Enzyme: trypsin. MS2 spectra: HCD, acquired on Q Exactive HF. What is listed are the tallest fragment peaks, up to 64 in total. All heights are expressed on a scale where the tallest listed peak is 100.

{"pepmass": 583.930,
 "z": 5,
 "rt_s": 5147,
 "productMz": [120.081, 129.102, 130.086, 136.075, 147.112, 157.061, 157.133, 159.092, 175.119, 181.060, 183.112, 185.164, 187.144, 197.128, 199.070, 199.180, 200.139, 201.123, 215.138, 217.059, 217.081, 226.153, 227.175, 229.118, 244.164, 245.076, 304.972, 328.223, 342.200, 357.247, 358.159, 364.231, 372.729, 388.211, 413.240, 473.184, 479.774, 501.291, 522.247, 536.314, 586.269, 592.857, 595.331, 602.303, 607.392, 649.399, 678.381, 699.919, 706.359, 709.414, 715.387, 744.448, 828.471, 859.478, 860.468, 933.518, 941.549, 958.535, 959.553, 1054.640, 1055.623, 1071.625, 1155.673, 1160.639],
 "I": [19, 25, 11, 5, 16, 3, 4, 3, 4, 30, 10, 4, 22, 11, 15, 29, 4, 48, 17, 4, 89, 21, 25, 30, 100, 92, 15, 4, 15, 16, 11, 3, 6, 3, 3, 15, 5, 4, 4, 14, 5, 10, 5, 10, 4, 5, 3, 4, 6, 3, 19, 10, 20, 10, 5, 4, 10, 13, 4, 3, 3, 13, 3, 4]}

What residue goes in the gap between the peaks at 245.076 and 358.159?
Peak-to-peak difference 113.083; matches leucine or isoleucine (L/I), residue mass 113.084.

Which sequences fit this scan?
DEIDLLALHQAGQLTLILVDHHILPK
Assignment confidence: firm, 99%
Alternatives: none

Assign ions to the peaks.
- y1-H2O, 129.102
- y1-NH3, 130.086
- y1, 147.112
- internal-LT-CO, 187.144
- internal-LT-H2O, 197.128
- internal-LL-CO, 199.180
- internal-ID-CO, 201.123
- internal-LT, 215.138
- a2, 217.081
- y2-H2O, 226.153
- internal-LL, 227.175
- internal-ID, 229.118
- y2, 244.164
- b2, 245.076
- internal-LTL, 328.223
- internal-IDL, 342.200
- y3, 357.247
- b3, 358.159
- internal-HIL, 364.231
- y6(2+), 372.729
- internal-DLLA, 413.240
- b4, 473.184
- y8(2+), 479.774
- internal-HHIL, 501.291
- y9(2+), 536.314
- b5, 586.269
- y10(2+), 592.857
- y5, 607.392
- y11(2+), 649.399
- y12(2+), 699.919
- y6, 744.448
- y7, 859.478
- y8, 958.535
- y9, 1071.625

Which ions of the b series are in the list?
b2, b3, b4 and b5.

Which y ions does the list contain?
y1, y2, y3, y5, y6, y7, y8, y9, y10, y11 and y12.

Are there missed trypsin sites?
Missed sites: 0.

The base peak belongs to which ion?
The identity of the m/z 244.164 peak is y2: the last 2 residues (PK), charge 1+.